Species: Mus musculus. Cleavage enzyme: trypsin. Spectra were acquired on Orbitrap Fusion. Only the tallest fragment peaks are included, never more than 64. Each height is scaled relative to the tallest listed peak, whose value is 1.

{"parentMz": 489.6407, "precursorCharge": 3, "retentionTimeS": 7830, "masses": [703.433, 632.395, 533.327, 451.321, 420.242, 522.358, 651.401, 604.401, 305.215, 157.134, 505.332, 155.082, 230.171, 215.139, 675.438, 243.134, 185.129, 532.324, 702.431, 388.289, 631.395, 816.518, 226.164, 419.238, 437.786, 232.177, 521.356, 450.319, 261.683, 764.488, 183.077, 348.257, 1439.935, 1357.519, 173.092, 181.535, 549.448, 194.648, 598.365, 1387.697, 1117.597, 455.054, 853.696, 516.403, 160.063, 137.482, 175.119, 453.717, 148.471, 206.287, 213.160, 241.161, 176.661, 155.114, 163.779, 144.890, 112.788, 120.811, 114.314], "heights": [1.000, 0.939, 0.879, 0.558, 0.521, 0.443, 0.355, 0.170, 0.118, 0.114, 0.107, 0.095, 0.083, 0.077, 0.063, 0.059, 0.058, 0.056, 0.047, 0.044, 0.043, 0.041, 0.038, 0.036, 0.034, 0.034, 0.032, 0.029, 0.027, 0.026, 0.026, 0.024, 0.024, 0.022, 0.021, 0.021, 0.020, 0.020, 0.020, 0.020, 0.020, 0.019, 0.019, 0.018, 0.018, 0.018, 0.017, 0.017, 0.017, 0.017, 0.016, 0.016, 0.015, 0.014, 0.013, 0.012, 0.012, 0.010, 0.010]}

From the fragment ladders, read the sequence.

The precursor has m/z 489.6407 and charge 3+, which gives a neutral mass of 1465.900 Da.

y ladder from the C-terminus, baseline water + proton = 19.018:
y1 451.321: +432.303 = K(+304.21)
y2 522.358: +71.037 = A
y3 651.401: +129.043 = E
y4 764.488: +113.087 = L/I
Subtracting the last y ion from MH+: 702.42 = an open gap

b series (read from the N-terminus; start 1.007, a proton):
b1 420.242: +419.235 = D with the terminal +304.21
b2 533.327: +113.085 = L/I
b3 632.395: +99.068 = V
b4 703.433: +71.038 = A
b5 816.518: +113.085 = L/I
What is left from the last b ion to MH+ less water: 632.38 = an open gap

The match is (+304.21)-DLVAIEAK(+304.21) (calculated mass 1465.900 Da). These steps cannot tell L from I.

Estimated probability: 0.99
Labelled peaks: internal AI-CO (157.134), internal AI (185.129), internal LV (213.160), internal IE-CO (215.139), y(1)^2 (226.164), internal IE (243.134), y(2)^2 (261.683), cleaved tag (305.215), b(1) (420.242), y(1) (451.321), a(2) (505.332), y(2) (522.358), b(2) (533.327), a(3) (604.401), b(3) (632.395), y(3) (651.401), a(4) (675.438), b(4) (703.433), y(4) (764.488), b(5) (816.518)